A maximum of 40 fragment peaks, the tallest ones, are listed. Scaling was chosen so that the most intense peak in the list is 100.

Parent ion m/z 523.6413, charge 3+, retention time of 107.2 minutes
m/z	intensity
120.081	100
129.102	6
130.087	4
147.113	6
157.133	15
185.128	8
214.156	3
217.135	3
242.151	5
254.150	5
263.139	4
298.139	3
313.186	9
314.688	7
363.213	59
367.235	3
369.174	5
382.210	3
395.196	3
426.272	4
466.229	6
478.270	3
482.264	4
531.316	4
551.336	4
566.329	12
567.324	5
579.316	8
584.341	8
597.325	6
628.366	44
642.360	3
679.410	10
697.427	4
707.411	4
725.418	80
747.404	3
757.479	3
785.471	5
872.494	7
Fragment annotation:
120.081 imm. F
129.102 y1-18
130.087 y1-17
147.113 y1
157.133 a2
185.128 b2
214.156 internal LQ-28
242.151 internal LQ
298.139 internal PAE
313.186 b3
314.688 y6(2+)
363.213 y7(2+)
369.174 internal PAEA
426.272 b4
466.229 internal PPAEA
482.264 internal PAEAL
531.316 y5
566.329 b6-18
579.316 internal PPAEAL
584.341 b6
628.366 y6
679.410 b7-18
697.427 b7
707.411 y7-18
725.418 y7
872.494 y8
Plausible peptides:
- ALQLGTLFPPAEALK - near certain, 99%
Modified residues: none; Molecular formula: C74H121N17O20; Monoisotopic mass: 1567.8974 Da; Precursor mass error: +3.0 ppm; Share of listed intensity explained: 89%; Cleavages seen: 9 of 14; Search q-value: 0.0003; Protein: Enoyl-CoA delta isomerase 1, mitochondrial (Eci1, P23965); Protein positions: 192-206; Observed mass: 1567.902 Da; Order not fixed by the main ion series: A1-L2, G5-T6, A11-L14

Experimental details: Organism(s): Rattus norvegicus. The study asks how a spontaneous nonsense mutation in the Tuft1 gene, found in the BXH6 recombinant inbred rat strain, affects glucose and lipid metabolism. Liver proteomes of four wild-type and four Tuft1 mutant BXH6 rats were compared by label-free DDA proteomics. Sample conditions: strain: BXH6 recombinant inbred; material: liver; genotype: wild type. Enzymatic digestion was performed using trypsin. The peptide ions were fragmented by HCD; the mass spectrometer was Orbitrap Exploris 480.